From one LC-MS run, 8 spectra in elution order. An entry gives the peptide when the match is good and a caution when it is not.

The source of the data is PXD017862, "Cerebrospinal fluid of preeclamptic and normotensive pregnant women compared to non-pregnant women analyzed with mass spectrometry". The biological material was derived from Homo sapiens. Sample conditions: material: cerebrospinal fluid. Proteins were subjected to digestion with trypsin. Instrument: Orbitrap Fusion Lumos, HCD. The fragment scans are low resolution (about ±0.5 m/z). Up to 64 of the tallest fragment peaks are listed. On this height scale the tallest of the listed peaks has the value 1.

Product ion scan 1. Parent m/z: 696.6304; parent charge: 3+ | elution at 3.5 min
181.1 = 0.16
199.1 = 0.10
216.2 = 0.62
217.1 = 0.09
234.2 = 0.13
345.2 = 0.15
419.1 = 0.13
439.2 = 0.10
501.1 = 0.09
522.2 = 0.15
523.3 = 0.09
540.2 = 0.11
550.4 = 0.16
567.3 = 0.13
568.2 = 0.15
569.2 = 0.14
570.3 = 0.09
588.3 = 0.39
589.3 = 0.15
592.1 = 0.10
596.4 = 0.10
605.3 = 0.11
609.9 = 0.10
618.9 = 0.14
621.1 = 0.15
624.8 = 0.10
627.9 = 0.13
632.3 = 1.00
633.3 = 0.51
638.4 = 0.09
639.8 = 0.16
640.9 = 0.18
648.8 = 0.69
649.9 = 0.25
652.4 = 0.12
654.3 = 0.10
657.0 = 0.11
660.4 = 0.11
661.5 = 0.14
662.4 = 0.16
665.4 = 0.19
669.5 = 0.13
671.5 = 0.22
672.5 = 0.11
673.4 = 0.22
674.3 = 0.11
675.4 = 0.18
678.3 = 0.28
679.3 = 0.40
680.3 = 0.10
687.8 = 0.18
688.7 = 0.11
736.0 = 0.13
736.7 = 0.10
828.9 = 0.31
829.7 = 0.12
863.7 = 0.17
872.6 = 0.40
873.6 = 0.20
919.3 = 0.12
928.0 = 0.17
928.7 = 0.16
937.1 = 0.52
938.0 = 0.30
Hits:
1. SQESGEETGSQENHPQESK, near certain
PTMs: none
Calculated mass: 2086.8675 Da
Mass error: +0.9 ppm
Order taken from the database: S1-Q2, G5-E6, G9-H14, P15-E17, S18-K19
Annotation:
  199.1 b2-NH3+
  216.2 b2+
  234.2 y2+
  345.2 b3+
  588.3 y5+
  589.3 y5+ isotope
  621.1 y11++
  671.5 y12++
  736.0 y13++
  828.9 y15++
  872.6 y16++
  928.0 b17++ or y17-H2O++
  937.1 y17++

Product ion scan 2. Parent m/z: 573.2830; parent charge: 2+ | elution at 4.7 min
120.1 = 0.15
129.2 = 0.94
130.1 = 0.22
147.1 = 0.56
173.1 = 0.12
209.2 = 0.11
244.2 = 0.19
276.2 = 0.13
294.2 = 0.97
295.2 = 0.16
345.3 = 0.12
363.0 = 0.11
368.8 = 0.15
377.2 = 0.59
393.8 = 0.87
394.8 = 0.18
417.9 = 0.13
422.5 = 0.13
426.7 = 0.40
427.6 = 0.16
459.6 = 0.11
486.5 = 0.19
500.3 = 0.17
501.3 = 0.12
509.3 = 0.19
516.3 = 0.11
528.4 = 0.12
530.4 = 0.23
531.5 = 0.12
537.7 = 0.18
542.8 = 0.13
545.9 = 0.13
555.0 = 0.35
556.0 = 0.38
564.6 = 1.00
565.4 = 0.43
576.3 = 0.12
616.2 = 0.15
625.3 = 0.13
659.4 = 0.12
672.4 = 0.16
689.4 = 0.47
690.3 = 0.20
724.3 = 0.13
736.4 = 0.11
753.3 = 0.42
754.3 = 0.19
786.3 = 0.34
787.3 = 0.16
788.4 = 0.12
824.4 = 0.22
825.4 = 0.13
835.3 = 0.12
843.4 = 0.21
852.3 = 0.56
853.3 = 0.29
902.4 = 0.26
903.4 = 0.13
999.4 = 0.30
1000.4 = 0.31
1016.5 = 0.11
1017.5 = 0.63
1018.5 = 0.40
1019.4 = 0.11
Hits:
1. KDNEQ[+0.9840]HVFK, near certain
PTMs: deamidation on Q5
Calculated mass: 1144.5513 Da
Mass error: +0.1 ppm
Order taken from the database: none
Annotation:
  120.1 imm F
  147.1 y1+
  244.2 b2+
  276.2 y2-H2O+
  294.2 y2+
  377.2 b6++
  426.7 b7++
  500.3 b8++ or y8-H2O++
  509.3 y8++
  530.4 y4+
  564.6 p-H2O++
  616.2 b5+
  659.4 y5+
  736.4 b6-NH3+
  753.3 b6+
  754.3 b6+ isotope
  788.4 y6+
  824.4 a7+
  835.3 b7-NH3+
  852.3 b7+
  853.3 b7+ isotope
  902.4 y7+
  903.4 y7+ isotope
  999.4 b8+
  1017.5 y8+
  1018.5 y8+ isotope

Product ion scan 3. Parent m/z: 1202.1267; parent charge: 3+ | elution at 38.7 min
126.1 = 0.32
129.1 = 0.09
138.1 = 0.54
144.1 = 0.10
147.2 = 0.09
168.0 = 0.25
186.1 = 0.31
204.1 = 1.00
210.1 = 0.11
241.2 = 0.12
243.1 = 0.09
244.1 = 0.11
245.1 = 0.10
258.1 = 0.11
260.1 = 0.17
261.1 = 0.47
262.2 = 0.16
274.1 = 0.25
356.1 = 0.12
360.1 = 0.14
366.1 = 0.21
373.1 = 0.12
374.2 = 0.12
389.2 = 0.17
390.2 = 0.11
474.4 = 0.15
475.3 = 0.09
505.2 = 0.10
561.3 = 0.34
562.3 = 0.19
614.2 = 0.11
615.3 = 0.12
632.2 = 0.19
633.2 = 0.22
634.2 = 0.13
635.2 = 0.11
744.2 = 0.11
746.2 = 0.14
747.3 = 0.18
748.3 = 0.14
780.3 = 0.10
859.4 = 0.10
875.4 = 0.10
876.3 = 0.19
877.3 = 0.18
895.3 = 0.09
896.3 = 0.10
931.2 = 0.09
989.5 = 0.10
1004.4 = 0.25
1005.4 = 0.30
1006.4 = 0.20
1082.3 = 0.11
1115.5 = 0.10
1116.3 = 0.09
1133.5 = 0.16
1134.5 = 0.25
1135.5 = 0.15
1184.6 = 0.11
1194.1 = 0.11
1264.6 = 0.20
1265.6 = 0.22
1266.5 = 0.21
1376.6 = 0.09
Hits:
1. MQEDEFDQGNQEQ[+0.9840]EDNSNAEMEEEN[+0.9840]ASNVNK, long shot
2. MQEDEFDQGNQ[+0.9840]EQEDNSNAEMEEEN[+0.9840]ASNVNK, long shot
3. MQEDEFDQGNQEQEDNSN[+0.9840]AEMEEEN[+0.9840]ASNVNK, long shot
4. MQEDEFDQGNQEQEDN[+0.9840]SNAEMEEEN[+0.9840]ASNVNK, long shot
Too few site-determining ions to place the modification firmly.
Annotation for the leading candidate:
  129.1 y1-H2O+
  147.2 y1+
  243.1 y2-H2O+ or b2-NH3+
  244.1 y2-NH3+
  260.1 b2+
  261.1 y2+
  360.1 y3+
  374.2 y7++
  389.2 b3+
  474.4 y4+
  561.3 y5+
  615.3 y6-NH3+
  632.2 y6+
  633.2 b5+
  747.3 y7+
  780.3 b6+
  859.4 y8-NH3+
  876.3 y8+
  895.3 b7+
  1005.4 y9+
  1006.4 y9+ isotope
  1134.5 y10+
  1135.5 y10+ isotope
  1265.6 y11+
  1266.5 y11+ isotope

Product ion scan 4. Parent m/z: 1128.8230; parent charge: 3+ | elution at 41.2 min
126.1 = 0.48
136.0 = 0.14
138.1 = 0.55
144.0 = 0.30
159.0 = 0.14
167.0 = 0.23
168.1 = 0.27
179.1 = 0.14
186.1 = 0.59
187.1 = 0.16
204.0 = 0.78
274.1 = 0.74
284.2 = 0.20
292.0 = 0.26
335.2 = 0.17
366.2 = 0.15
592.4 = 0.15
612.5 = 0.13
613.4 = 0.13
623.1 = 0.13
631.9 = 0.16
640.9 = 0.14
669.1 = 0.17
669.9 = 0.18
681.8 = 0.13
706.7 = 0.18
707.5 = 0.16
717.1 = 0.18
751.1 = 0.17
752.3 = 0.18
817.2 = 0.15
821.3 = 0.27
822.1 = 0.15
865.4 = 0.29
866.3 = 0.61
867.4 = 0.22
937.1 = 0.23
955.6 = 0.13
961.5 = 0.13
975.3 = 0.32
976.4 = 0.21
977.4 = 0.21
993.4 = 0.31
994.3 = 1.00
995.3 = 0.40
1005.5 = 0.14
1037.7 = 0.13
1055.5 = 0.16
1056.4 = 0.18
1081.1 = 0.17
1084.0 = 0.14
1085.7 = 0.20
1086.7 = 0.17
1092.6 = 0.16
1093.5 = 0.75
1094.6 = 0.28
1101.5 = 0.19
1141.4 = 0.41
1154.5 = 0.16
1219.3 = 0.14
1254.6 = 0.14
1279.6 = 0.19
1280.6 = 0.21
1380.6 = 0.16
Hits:
1. LSSQC[+57.0215]LHQNGETLYNSGDTWVQNC[+57.0215]QQ[+0.9840]C[+57.0215]R, toss-up
2. LSSQC[+57.0215]LHQNGETLYNSGDTWVQNC[+57.0215]Q[+0.9840]QC[+57.0215]R, long shot
Too few site-determining ions to place the modification firmly.
Annotation for the leading candidate:
  136.0 imm Y
  159.0 imm W
  168.1 y2++
  335.2 y2+
  592.4 y4+
  752.3 y5+
  866.3 y6+
  867.4 y6+ isotope
  977.4 y7-NH3+
  994.3 y7+
  995.3 y7+ isotope
  1093.5 y8+
  1094.6 y8+ isotope
  1254.6 b11+
  1279.6 y9+
  1380.6 y10+

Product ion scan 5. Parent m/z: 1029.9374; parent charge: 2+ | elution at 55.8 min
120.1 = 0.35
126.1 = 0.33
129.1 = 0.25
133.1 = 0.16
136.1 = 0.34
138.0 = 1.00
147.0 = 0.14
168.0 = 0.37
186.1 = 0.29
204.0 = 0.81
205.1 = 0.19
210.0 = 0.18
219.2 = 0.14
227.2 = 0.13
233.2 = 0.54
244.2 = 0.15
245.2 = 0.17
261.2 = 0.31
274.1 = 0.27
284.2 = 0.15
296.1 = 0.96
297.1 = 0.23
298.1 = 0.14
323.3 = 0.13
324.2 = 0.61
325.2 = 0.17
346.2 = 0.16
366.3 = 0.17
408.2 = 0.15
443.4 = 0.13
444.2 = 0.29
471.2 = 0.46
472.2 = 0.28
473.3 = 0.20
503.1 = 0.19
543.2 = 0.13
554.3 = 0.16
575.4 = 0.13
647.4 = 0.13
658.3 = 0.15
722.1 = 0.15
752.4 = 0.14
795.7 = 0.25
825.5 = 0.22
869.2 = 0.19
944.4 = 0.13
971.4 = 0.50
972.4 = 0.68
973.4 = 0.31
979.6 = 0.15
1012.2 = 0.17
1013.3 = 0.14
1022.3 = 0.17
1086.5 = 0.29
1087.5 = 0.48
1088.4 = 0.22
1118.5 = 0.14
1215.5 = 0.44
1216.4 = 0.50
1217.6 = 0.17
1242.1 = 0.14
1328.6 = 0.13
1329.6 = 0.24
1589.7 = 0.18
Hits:
1. C[+57.0215]YFPYLENGYNQ[+0.9840]NYGR, long shot
2. C[+57.0215]YFPYLEN[+0.9840]GYNQNYGR, long shot
3. C[+57.0215]YFPYLENGYN[+0.9840]QNYGR, long shot
4. C[+57.0215]YFPYLENGYNQN[+0.9840]YGR, long shot
Too few site-determining ions to place the modification firmly.
Annotation for the leading candidate:
  120.1 imm F
  133.1 a1+
  136.1 imm Y
  296.1 a2+
  324.2 b2+
  471.2 b3+
  752.4 y6+
  972.4 y8+
  1086.5 y9+
  1087.5 b8+
  1088.4 b8+ isotope
  1215.5 y10+
  1328.6 y11+

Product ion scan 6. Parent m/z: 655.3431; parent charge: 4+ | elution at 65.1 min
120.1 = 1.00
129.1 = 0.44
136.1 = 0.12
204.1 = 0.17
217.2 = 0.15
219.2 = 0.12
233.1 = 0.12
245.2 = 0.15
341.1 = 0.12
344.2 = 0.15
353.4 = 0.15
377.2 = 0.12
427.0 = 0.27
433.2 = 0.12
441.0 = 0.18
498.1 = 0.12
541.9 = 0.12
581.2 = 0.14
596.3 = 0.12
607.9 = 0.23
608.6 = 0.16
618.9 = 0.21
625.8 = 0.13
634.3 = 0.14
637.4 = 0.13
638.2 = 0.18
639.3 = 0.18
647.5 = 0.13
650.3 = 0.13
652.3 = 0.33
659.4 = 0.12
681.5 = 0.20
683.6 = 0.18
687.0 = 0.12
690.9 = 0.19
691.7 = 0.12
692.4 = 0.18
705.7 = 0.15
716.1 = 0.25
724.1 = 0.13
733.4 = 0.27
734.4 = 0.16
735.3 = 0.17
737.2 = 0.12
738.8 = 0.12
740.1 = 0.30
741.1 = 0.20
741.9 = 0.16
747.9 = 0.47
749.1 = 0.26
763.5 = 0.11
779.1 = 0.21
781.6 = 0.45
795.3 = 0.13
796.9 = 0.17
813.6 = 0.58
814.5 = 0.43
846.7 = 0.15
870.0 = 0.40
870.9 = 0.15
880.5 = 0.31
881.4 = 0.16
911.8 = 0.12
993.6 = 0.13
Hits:
1. FNKPFVFLMIEQ[+0.9840]N[+0.9840]TKSPLFMGK, likely
2. FNKPFVFLMIEQN[+0.9840]TKSPLFMGK via the M+1 peak, long shot
Either deamidation, or the instrument picked a heavier isotope.
Annotation for the leading candidate:
  120.1 imm F
  129.1 y1-H2O+
  204.1 y2+
  441.0 b7++
  634.3 b5+
  692.4 y6+
  733.4 b6+
  734.4 b6+ isotope
  747.9 y13++
  813.6 y14++
  870.0 y15++
  880.5 b7+
  881.4 b7+ isotope
  993.6 b8+

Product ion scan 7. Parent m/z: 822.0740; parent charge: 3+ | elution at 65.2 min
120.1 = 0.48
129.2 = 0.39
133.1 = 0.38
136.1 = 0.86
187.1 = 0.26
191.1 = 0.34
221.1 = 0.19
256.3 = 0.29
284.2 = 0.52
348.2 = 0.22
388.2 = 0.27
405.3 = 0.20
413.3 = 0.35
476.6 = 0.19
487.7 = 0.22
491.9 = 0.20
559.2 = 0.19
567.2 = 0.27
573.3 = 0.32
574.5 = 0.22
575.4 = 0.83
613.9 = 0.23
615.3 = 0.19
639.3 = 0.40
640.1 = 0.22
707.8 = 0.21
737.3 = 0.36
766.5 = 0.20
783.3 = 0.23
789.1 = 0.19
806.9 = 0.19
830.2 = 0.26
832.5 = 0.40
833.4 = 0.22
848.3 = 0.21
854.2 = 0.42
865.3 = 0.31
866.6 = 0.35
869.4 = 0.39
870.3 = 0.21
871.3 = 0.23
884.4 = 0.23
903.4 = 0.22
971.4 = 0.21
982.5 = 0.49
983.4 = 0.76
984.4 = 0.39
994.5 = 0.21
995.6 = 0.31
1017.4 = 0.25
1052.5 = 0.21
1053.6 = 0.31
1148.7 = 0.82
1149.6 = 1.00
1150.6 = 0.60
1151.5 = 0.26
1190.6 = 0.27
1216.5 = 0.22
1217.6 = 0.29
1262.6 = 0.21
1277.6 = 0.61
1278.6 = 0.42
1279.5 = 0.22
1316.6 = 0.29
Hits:
1. KAFC[+57.0215]SFQIYAVPWQ[+0.9840]GTMTLSK, likely
Annotation:
  120.1 imm F
  129.2 y1-H2O+
  136.1 imm Y
  491.9 b8++
  573.3 b9++
  575.4 y10++
  737.3 y7+
  866.6 y8+
  869.4 b7+
  870.3 b7+ isotope
  982.5 b8+
  1052.5 y9+
  1149.6 y10+
  1150.6 y10+ isotope
  1216.5 b10+

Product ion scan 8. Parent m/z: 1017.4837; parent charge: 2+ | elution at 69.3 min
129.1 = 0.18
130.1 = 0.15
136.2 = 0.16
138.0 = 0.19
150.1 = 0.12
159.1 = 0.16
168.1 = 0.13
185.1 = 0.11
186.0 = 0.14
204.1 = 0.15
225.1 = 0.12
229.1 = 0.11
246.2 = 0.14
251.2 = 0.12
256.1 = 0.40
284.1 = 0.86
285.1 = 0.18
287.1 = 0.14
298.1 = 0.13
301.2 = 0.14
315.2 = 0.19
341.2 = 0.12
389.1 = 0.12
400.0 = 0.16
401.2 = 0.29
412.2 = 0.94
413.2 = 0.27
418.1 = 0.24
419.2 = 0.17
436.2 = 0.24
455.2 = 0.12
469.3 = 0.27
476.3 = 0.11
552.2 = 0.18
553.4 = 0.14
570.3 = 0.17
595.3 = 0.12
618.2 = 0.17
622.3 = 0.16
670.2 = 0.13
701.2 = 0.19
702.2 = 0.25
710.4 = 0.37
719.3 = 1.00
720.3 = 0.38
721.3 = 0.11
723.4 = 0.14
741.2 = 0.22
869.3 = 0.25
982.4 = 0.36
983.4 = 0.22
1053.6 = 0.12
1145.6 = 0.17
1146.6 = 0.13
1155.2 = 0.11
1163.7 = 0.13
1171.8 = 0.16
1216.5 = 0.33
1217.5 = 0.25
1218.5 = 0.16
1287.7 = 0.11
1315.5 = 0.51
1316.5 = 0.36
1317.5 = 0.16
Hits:
1. KAFC[+57.0215]SFQIYAVPWQGTM, near certain
PTMs: carbamidomethylation on C4
Calculated mass: 2032.9539 Da
Mass error: -0.5 ppm
Order taken from the database: K1-F6, Q14-G15
Annotation:
  150.1 y1+
  159.1 imm W
  251.2 y2+
  418.1 y4-H2O+
  436.2 y4+
  622.3 y5+
  719.3 y6+
  720.3 y6+ isotope
  741.2 b6+
  869.3 b7+
  982.4 b8+
  983.4 b8+ isotope
  1145.6 b9+
  1146.6 b9+ isotope
  1216.5 b10+
  1217.5 b10+ isotope
  1315.5 b11+
  1316.5 b11+ isotope